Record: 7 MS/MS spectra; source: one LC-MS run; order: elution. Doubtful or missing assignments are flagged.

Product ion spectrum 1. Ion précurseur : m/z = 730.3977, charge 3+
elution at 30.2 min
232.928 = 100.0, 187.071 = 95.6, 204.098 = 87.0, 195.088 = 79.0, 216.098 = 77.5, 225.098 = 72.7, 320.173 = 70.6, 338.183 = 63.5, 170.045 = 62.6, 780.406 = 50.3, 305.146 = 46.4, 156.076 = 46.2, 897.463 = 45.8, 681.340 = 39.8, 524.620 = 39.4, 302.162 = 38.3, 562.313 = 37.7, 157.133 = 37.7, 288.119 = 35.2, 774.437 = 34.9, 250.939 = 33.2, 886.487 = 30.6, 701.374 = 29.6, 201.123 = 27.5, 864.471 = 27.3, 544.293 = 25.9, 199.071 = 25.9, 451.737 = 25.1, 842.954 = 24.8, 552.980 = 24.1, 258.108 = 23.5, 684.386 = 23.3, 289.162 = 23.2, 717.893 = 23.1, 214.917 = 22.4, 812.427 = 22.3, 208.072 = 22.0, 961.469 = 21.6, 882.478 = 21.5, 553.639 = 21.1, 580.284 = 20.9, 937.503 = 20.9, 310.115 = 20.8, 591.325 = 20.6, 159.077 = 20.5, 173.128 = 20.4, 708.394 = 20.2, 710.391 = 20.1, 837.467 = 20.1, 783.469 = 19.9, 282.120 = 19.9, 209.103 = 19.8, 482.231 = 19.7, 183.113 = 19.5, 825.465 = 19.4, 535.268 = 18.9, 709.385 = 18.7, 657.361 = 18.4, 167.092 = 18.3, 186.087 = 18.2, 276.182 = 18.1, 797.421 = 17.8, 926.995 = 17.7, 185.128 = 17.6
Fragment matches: y2-NH3 (187.071), y2 (204.098), internal GSA (216.098), b3-H2O (320.173), b3 (338.183), b8 (780.406), y3 (305.146), b7 (681.340), y3-NH3 (288.119), b18^2+ (886.487), b2 (201.123), internal ADA (258.108), a2 (173.128), b14^2+ (708.394), internal SHG (282.120), b5 (482.231), b2-H2O (183.113), b6-H2O (535.268), y2-H2O (186.087)
Likeliest peptide: LSHGSAQVKGHGKKVADALTNA (prob. 0.90)

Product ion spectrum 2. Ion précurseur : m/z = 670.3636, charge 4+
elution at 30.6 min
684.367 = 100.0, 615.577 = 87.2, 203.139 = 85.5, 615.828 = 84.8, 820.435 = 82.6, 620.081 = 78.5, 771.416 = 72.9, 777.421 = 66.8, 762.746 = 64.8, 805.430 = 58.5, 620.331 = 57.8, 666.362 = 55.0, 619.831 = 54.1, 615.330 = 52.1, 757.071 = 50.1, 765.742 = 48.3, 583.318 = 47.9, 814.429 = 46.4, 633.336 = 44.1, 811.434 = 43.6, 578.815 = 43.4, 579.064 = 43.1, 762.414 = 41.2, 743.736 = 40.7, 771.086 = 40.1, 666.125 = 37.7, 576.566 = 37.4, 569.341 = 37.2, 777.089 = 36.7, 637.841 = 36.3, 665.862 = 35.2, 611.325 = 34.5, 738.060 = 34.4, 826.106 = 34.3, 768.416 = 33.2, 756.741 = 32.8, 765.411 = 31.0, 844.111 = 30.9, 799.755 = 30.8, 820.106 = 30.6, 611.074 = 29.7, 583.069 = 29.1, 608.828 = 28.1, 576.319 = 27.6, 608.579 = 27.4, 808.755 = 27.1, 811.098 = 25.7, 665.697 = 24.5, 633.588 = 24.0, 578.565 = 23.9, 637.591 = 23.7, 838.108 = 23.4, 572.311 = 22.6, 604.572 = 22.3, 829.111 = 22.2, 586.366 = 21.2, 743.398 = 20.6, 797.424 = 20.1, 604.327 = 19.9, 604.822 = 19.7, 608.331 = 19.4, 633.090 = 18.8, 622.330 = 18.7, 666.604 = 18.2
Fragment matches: b6 (684.367), y2 (203.139), b6-H2O (666.362), b5 (569.341), prec-H2O^4+ (665.862), b22^3+ (826.106), y18^3+ (665.697)
Likeliest peptide: ALVREDRGGRRVHRFQSPAGTEAL (prob. 0.60)

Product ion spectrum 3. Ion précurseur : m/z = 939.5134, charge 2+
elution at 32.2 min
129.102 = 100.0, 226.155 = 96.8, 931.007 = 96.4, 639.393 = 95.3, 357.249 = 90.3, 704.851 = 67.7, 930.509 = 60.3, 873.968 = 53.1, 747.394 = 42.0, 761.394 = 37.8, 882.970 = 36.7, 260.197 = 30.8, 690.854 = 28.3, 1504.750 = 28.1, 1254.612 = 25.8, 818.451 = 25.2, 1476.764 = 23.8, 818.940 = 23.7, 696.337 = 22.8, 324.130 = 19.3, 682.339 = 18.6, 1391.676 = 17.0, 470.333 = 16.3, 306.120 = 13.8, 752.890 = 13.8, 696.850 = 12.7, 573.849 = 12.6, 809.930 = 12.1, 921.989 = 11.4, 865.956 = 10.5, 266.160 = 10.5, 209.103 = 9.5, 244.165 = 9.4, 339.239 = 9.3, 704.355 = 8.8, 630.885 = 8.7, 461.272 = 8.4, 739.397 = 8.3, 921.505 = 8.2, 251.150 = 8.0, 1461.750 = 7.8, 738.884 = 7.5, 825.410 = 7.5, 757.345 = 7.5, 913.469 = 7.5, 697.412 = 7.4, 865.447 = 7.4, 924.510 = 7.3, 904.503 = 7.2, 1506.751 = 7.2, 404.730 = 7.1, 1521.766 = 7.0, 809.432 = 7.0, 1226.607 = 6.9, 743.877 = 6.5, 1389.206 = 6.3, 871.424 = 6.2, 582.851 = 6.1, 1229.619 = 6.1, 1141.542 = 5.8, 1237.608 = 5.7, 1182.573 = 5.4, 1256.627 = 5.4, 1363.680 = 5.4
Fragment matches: internal PK (226.155), prec-NH3^2+ (931.007), y11^2+ (639.393), y3 (357.249), b12^2+ (704.851), prec-H2O^2+ (930.509), b15^2+ (873.968), b13^2+ (761.394), y15^2+ (882.970), y2 (260.197), b13-NH3 (1504.750), b11-NH3 (1254.612), y14^2+ (818.451), b12-NH3^2+ (696.337), b12-NH3 (1391.676), y4 (470.333), b15-NH3^2+ 13C (865.956), y3-H2O (339.239), y11-NH3^2+ (630.885), internal LH (251.150), b6 (757.345), b15-NH3^2+ (865.447), b13 (1521.766)
Likeliest peptide: LENEDRRSASLHLPKL (prob. 0.99)

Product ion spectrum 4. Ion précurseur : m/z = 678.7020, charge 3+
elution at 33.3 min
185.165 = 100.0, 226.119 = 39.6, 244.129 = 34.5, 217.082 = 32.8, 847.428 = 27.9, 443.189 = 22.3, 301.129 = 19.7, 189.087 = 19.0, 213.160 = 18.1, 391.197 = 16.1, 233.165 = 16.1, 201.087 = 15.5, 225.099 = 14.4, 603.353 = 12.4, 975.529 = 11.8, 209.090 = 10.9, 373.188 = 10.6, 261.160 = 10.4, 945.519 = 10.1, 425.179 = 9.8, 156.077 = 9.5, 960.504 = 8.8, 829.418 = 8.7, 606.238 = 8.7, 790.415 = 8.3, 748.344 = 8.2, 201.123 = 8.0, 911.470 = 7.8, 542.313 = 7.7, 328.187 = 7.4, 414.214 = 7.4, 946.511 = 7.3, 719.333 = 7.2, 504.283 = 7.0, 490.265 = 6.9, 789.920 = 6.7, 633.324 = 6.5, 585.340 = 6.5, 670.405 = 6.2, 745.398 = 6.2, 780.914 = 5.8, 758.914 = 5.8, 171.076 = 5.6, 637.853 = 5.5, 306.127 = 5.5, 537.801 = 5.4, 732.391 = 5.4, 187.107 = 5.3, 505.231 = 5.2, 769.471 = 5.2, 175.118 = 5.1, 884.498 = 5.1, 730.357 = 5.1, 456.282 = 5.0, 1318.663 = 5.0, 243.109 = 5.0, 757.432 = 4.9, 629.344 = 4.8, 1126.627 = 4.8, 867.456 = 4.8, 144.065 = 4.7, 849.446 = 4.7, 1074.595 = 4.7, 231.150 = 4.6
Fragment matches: a2 (185.165), internal DK (244.129), internal SE (217.082), y7 (847.428), y4 (443.189), internal YH (301.129), internal SE-CO (189.087), b2 (213.160), internal DKF (391.197), internal FL-CO (233.165), y2-H2O (201.087), internal HS (225.099), b5 (603.353), y8 (975.529), internal FL (261.160), y4-H2O (425.179), b8 (960.504), y7-H2O (829.418), y15^2+ (911.470), internal KLYH (542.313), b3 (328.187), internal LYH (414.214), y6 (719.333), internal DKFL (504.283), internal VDKF (490.265), b5-H2O (585.340), y13-H2O^2+ (780.914), y3 (306.127), y9^2+ (537.801), internal FLED (505.231), b4 (456.282), y11 (1318.663), y9 (1074.595)
Likeliest peptide: LVDKFLEDVKKLYHSEA (prob. 0.99)

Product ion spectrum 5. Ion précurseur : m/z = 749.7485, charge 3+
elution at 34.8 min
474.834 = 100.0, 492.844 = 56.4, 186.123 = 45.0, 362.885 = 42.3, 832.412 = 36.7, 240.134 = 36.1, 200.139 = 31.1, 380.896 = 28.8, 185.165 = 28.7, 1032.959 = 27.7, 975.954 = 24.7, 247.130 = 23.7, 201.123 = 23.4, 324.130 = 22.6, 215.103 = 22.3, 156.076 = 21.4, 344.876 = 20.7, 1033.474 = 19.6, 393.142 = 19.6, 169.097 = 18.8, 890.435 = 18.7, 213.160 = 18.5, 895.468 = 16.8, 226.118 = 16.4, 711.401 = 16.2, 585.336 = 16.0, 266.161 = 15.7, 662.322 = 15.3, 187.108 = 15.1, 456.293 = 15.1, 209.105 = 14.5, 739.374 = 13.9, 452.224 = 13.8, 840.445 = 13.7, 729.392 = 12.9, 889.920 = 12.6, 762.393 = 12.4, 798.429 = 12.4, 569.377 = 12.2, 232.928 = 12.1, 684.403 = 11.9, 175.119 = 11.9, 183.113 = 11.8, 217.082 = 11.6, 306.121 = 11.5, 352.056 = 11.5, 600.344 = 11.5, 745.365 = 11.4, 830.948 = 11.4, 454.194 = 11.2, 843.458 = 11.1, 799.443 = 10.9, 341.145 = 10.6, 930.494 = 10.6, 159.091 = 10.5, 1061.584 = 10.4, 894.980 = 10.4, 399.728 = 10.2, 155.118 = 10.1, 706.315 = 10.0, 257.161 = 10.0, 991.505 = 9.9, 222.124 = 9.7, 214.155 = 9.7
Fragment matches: b2 (200.139), y2 (247.130), y11-H2O^2+ (585.336), b4 (456.293), b13-H2O^2+ (729.392), b5 (569.377), b2-NH3 (183.113), b15^2+ (830.948), b16^2+ (894.980), b7^2+ (399.728)
Likeliest peptide: AKKQINDYVEKGTQGKIVDL (prob. 0.90)

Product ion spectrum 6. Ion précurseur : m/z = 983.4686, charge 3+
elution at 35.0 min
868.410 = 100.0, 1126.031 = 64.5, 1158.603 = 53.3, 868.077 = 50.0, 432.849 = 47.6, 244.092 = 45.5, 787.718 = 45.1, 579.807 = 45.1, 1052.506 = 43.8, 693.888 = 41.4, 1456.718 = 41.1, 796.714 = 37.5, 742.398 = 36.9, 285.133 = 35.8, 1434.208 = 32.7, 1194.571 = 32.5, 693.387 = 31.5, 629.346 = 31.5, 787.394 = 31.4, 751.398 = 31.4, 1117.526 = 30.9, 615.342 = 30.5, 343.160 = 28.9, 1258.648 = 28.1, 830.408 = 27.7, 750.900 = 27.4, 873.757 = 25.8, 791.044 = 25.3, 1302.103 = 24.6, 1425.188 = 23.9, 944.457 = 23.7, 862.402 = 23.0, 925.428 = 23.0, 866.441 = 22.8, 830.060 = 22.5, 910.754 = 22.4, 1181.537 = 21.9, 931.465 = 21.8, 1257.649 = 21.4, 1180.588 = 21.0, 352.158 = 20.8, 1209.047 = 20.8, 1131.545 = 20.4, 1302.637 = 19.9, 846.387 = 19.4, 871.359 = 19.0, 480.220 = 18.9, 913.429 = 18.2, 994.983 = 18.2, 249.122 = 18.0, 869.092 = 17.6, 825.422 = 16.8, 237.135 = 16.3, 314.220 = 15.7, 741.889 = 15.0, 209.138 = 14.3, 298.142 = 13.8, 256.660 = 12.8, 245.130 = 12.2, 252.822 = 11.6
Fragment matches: b18^2+ (1126.031), b9 (1158.603), b9^2+ (579.807), b17^2+ (1052.506), b11^2+ 13C (693.888), b12-NH3^2+ (742.398), b19^2+ (1194.571), b11^2+ (693.387), b5 (629.346), b12^2+ 13C (751.398), b18-NH3^2+ (1117.526), internal VDQ (343.160), b10 13C (1258.648), b12^2+ (750.900), b10 (1257.649), y14^2+ (846.387), internal HVDQ (480.220), b16^2+ (994.983), b3 (314.220), b12-H2O^2+ (741.889)
Likeliest peptide: KGKWERPFEVKDTEEEDFHVDQVT (prob. 0.90)

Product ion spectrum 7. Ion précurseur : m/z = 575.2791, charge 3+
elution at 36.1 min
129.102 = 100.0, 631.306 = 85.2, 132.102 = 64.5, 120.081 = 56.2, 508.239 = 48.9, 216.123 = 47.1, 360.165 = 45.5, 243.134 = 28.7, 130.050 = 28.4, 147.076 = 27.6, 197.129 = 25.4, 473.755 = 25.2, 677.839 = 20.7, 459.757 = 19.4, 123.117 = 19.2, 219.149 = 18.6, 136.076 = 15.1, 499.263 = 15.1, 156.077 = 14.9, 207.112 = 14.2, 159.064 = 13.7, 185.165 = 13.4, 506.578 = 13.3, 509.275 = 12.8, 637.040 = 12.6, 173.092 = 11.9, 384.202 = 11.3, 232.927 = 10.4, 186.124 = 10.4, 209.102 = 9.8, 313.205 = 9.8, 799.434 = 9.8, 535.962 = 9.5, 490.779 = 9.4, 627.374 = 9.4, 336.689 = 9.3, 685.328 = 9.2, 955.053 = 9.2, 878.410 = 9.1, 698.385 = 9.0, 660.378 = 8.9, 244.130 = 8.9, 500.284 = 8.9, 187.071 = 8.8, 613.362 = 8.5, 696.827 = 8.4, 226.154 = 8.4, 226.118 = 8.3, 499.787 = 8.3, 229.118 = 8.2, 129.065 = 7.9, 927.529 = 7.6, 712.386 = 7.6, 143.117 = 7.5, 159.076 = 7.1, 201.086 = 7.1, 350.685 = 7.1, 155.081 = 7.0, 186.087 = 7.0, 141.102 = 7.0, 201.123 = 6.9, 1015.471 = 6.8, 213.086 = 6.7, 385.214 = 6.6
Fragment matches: b11^2+ (631.306), y1 (132.102), immonium F (120.081), y2-H2O (243.134), b8^2+ (473.755), a2 (219.149), b9^2+ (509.275), b3 (384.202), b12^2+ (696.827), b6 (712.386)
Likeliest peptide: FVHARTPHAEDMAEL (prob. 0.99)

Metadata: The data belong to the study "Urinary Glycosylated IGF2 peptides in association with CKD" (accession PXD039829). This one is from Homo sapiens. Recorded for this sample: material: urine; method: CE-MS/MS, Orbitrap Velos, positive mode, HCD. Protease treatment was omitted before the peptides were measured.